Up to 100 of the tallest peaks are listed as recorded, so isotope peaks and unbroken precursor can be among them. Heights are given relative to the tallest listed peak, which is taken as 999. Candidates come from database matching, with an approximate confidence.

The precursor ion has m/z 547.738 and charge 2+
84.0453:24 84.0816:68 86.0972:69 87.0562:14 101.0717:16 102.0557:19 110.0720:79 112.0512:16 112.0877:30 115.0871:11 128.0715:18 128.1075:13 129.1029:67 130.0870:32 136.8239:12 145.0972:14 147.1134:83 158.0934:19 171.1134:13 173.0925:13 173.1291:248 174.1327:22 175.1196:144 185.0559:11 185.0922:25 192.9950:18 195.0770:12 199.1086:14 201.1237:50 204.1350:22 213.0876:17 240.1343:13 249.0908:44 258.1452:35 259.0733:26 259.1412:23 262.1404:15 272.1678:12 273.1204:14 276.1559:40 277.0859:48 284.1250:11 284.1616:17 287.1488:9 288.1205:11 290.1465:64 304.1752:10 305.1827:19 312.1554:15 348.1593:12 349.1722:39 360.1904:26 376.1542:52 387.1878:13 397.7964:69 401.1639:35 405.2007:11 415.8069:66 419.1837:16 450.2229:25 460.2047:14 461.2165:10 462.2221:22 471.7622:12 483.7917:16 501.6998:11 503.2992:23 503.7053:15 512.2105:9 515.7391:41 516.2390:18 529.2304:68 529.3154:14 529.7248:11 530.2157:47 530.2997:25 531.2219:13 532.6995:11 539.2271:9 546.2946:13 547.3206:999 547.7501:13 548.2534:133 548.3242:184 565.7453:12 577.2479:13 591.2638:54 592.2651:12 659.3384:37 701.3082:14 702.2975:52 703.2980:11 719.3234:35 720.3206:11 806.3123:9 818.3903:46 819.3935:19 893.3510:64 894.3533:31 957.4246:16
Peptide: M[+15.9949]EVQGEEEK, probability 0.99
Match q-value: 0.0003 | From protein: Peroxisomal membrane protein PEX14 (PEX14, O75381) | Position in protein: 311-319 | Species: Homo sapiens | Observed mass: 1093.461 Da
Ion assignments: E-H2O immonium (84.0453), K-NH3 immonium (84.0816), Q immonium (101.0717), E immonium (102.0557), y1-H2O (129.1029), y1-NH3 (130.0870), y1 (147.1134), b2-CH4SO (213.0876), a2 (249.0908), y2-H2O (258.1452), b2-H2O (259.0733), y2 (276.1559), b2 (277.0859), b3-CH4SO (312.1554), a3 (348.1593), b3 (376.1542), y3-H2O (387.1878), y3 (405.2007), prec-CH4SO 2+ (515.7391), prec-CH4SO 2+ M+1 (516.2390), prec-NH3 2+ (539.2271), y5 (591.2638), y5 M+1 (592.2651), y6-H2O (701.3082), y6-NH3 (702.2975), y6-NH3 M+1 (703.2980), y6 (719.3234), y6 M+1 (720.3206), y7 (818.3903), y7 M+1 (819.3935)

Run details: The sample derives from Homo sapiens. The sample: time: 7 h; method: label-free. Proteins were digested with trypsin. Fragmentation | HCD.